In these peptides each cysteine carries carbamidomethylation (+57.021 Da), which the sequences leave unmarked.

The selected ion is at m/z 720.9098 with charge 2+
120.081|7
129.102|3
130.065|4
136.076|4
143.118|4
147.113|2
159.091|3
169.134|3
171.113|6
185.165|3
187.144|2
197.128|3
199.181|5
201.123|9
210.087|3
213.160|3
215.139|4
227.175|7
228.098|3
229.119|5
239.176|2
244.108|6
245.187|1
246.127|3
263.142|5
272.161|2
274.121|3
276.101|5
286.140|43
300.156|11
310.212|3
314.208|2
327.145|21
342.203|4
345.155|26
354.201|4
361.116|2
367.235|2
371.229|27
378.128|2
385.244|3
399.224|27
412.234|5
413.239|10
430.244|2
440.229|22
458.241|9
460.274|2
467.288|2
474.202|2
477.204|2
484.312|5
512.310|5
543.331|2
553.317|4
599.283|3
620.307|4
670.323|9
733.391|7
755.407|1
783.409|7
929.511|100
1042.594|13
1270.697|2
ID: VADIIPVLCEALK
Estimated probability: 0.99
Other possibilities: -
Mods: only the fixed ones | Chemical formula: C65H113N15O19S | Cleavages seen: 8 of 12 | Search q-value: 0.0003 | Protein match: 2-hydroxyacyl-CoA lyase 2 (NEMVEDRAFT_v1g131401, A7STP8) | Position in protein: 137-149 | Neutral mass: 1439.805 Da | Stretches of unproven order: V1-A2, P6-V7, E10-L12
Interpreted peaks:
129.10	y1-H2O
143.12	a2
147.11	y1
169.13	int PV-CO
171.11	b2
185.17	int VL-CO
197.13	int PV
199.18	int II-CO
201.12	int DI-CO
213.16	int VL
227.18	int II
229.12	int DI
246.13	int LC-CO
274.12	int LC
286.14	b3
300.16	int ADI
310.21	int IPV
314.21	y3-NH3
342.20	int DII
361.12	int CEA
371.23	a4
399.22	b4
413.24	int ADII
460.27	y4
474.20	int LCEA
484.31	a5
512.31	b5
599.28	int PVLCE
620.31	y5
670.32	int PVLCEA
733.39	y6
929.51	y8
1042.59	y9
1270.70	y11

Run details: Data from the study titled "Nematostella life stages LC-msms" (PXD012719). Sample from Nematostella vectensis. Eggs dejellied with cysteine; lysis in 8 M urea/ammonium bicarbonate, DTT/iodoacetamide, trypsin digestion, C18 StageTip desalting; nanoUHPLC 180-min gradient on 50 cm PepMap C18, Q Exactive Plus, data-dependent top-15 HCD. Digestion: trypsin. Processing: isotope clusters collapsed and converted to charge 1; other peaks left as measured.